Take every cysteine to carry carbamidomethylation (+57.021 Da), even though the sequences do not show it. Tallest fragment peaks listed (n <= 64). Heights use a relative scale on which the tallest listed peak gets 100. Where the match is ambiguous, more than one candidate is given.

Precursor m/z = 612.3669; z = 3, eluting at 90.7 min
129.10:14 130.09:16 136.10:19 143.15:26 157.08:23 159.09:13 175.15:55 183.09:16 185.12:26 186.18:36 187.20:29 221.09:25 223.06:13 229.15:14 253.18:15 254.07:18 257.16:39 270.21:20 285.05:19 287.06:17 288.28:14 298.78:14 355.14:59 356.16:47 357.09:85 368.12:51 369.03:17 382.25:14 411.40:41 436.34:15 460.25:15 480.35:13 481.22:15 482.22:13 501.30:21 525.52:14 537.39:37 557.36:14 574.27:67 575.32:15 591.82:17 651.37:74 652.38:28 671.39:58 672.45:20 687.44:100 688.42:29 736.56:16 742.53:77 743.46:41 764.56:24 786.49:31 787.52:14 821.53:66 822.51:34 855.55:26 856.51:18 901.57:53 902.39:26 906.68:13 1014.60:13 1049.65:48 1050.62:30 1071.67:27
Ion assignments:
* 175.15 = y1+
* 288.28 = y2+
* 460.25 = y4+
* 574.27 = y5+
* 687.44 = y6+
* 786.49 = y7+
* 901.57 = y8+
* 1014.60 = y9+
* 1071.67 = y10+
* 270.21 = b2+
* 537.39 = b5+
* 651.37 = b6+
* 764.56 = b7+
* 821.53 = b8+
* 411.40 = b8++
* 1049.65 = b10+
* 525.52 = b10++
* 557.36 = y5-NH3+
* 253.18 = b2-NH3+
* 736.56 = a7+
* 575.32 = y5+ iso1
* 652.38 = b6+ iso1
* 787.52 = y7+ iso1
* 822.51 = b8+ iso1
* 902.39 = y8+ iso1
* 1050.62 = b10+ iso1
Top hit: LRPAVNLGLDVLNTALR
Estimated probability: 0.99
Alternative assignments: none
Modifications: none | Formula: C81H143N25O23 | Monoisotopic mass: 1834.0789 Da | Share of listed intensity explained: 46% | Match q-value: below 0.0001 | Protein: Topoisomerase subunit TopoN (topoN, A0QPN2) | Location: 40-56 | Taxon: Mycolicibacterium smegmatis | Measured neutral mass: 1834.079 Da

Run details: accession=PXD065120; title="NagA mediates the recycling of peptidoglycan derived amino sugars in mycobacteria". The sample was obtained from Mycolicibacterium smegmatis. Sample details: material: whole cells; medium: Middlebrook 7H9; time: mid-exponential phase (OD600 0.8); genotype: wild type. Enzyme: trypsin. The instrument used was Orbitrap Fusion. Low-resolution MS/MS; allow 0.5 m/z on fragment masses.